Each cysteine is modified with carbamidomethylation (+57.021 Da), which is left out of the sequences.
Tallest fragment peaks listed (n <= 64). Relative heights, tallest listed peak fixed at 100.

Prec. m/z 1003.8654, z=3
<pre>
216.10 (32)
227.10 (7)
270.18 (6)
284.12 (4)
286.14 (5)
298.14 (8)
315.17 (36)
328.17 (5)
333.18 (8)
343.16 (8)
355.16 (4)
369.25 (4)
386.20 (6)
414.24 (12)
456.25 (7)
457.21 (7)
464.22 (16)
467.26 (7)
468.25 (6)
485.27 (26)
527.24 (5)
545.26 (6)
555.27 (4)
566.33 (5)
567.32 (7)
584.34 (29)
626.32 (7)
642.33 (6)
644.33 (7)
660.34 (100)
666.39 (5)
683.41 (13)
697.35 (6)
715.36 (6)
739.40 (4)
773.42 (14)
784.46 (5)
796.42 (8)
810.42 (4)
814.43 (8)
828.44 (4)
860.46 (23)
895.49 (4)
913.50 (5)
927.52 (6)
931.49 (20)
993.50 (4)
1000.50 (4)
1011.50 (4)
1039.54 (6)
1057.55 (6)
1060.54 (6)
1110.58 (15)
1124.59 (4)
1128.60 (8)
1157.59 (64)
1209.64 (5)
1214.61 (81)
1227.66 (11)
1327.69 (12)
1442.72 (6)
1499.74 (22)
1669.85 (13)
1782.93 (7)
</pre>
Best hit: SQVVAVVTDGTAVLGLGDIGPEASLPVMEGK (very high)
Molecular formula: C131H221N33O45S
Intensity explained: 85%
Cleavages seen: 23 of 30
Order taken from the database: S1-Q2, D9-T11, G15-L16, P26-V27, E29-K31
Peak labels: 333.18 y(3), 464.22 y(4), 660.34 y(6), 773.42 y(7), 860.46 y(8), 931.49 y(9), 1060.54 y(10), 1157.59 y(11), 1214.61 y(12), 1327.69 y(13), 1442.72 y(14), 1499.74 y(15), 1669.85 y(17), 1782.93 y(18), 216.10 b(2), 315.17 b(3), 414.24 b(4), 485.27 b(5), 584.34 b(6), 683.41 b(7), 784.46 b(8), 1057.55 b(11), 1128.60 b(12), 1227.66 b(13), 642.33 y(6)-H2O, 298.14 b(3)-NH3, 467.26 b(5)-H2O, 468.25 b(5)-NH3, 566.33 b(6)-H2O, 567.32 b(6)-NH3, 666.39 b(7)-NH3, 1039.54 b(11)-H2O, 1110.58 b(12)-H2O, 1209.64 b(13)-H2O, 227.10 int PE, 270.18 int VVA, 284.12 int GPE, 286.14 int LGD, 343.16 int GLGD, 355.16 int GPEA, 369.25 int VVAV, 457.21 int PVME

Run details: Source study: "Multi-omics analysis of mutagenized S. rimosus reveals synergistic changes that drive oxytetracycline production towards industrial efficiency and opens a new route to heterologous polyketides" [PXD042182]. The sample is from Streptomyces rimosus subsp. rimosus. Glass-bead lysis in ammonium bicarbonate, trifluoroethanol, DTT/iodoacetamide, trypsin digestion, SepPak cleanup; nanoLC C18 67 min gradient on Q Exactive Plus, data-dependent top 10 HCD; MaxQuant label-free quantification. Sample details: material: cells. Protein digestion was performed with trypsin. Processing: isotope clusters collapsed and converted to charge 1; other peaks left as measured.